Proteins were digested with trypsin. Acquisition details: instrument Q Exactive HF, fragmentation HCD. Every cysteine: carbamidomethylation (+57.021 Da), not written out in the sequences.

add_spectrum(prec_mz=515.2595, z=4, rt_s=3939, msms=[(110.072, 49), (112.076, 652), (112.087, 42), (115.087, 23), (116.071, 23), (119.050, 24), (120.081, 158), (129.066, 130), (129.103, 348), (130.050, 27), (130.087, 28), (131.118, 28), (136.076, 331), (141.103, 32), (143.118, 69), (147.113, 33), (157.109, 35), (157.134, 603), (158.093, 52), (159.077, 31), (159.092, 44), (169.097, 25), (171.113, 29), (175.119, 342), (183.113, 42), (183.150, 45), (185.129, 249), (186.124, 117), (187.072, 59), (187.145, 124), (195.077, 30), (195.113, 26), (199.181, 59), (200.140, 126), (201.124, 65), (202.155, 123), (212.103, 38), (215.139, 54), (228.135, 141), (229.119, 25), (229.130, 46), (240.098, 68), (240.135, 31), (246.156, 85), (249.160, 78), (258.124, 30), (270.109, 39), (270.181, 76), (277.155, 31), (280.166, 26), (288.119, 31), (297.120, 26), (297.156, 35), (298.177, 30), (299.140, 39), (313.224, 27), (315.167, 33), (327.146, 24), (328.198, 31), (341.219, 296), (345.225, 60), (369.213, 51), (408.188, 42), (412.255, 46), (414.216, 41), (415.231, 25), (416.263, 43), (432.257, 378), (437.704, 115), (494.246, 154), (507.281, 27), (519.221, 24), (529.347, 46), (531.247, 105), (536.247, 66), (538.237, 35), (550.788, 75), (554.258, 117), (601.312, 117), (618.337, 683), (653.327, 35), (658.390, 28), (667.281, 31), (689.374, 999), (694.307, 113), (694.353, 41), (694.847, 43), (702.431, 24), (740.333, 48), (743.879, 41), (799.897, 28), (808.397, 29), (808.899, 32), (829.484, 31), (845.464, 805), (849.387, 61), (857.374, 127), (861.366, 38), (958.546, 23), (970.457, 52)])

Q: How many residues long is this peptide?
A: Number of residues: 17.

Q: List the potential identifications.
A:
1) EQGKEVGETLLYYGCRR [0.99]

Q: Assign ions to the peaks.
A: 175.12: y1, 136.08: Y immonium, 494.25: y7++, 857.37: y6-NH3, 601.31: y9++, 554.26: b5-H2O, 437.70: y6++, 694.31: y5-NH3, 531.25: y4-NH3, 550.79: y8++, 240.10: b2-H2O, 970.46: y7-NH3, 158.09: y1-NH3, 112.09: R-NH3 immonium, 743.88: y12++, 653.33: b6-H2O, 157.11: y1-H2O, 808.90: y13++ isotope, 808.40: y13++, 297.12: b3-H2O

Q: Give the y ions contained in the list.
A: y1, y6, y7, y8, y9, y12 and y13.

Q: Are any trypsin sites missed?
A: n = 2; after K4 and R16.

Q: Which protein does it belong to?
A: NADPH--cytochrome P450 reductase (Por, P37040), residues 552 to 568.